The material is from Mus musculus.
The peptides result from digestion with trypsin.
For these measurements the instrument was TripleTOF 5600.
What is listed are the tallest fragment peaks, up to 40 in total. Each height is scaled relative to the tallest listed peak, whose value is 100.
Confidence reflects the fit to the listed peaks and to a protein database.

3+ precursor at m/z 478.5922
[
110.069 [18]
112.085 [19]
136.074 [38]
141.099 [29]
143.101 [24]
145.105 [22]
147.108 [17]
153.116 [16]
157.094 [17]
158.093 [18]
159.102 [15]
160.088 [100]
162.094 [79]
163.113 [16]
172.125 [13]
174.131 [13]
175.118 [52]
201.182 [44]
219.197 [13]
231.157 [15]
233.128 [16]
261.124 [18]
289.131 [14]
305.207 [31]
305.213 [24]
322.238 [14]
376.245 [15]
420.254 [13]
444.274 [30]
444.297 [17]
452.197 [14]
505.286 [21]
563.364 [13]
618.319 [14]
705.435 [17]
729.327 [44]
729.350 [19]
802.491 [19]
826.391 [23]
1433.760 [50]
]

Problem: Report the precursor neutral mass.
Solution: M = (m/z − 1.00728) × 3 = 1432.755 Da.

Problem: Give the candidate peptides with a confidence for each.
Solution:
1) [+304.2054]-RFPPYYMR	99%

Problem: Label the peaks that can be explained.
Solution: Y immonium (136.07) | y1-NH3 (158.09) | y1 (175.12) | b1++ (231.16) | y2-NH3 (289.13) | tag ion (305.21) | y3-NH3 (452.20) | b3 (705.44) | y5 (729.35) | b4 (802.49) | y6 (826.39) | precursor (1433.76)

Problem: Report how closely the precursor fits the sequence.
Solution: The error is -3.1 ppm relative to the theoretical m/z of 478.5937.